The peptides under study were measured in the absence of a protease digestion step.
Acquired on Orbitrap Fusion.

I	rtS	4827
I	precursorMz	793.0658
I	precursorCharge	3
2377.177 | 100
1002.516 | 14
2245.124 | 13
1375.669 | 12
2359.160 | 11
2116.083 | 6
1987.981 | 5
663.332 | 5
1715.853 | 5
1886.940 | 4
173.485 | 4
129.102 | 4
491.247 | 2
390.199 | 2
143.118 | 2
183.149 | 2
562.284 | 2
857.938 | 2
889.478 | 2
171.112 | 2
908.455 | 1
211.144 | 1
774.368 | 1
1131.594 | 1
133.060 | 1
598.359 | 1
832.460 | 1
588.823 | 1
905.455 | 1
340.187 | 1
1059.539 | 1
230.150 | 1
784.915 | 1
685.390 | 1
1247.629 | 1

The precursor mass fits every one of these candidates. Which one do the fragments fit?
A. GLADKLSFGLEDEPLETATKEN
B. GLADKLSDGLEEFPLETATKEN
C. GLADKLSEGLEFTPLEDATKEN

Option A. Ion types: b and y; matched: 20 for A, 17 for B and 12 for C.

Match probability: 99%
Annotated peaks: y1 (133.06), a2 (143.12), b2 (171.11), int EPL (340.19), y3 (390.20), y4 (491.25), y5 (562.28), b6 (598.36), y6 (663.33), b7 (685.39), y7-H2O (774.37), b8 (832.46), b16(2+) (857.94), b9 (889.48), y8 (905.46), b17(2+) (908.46), y9 (1002.52), b11 (1131.59), b13 (1375.67), b18 (1886.94), b19 (1987.98), b20 (2116.08), b21 (2245.12), parent (2377.18)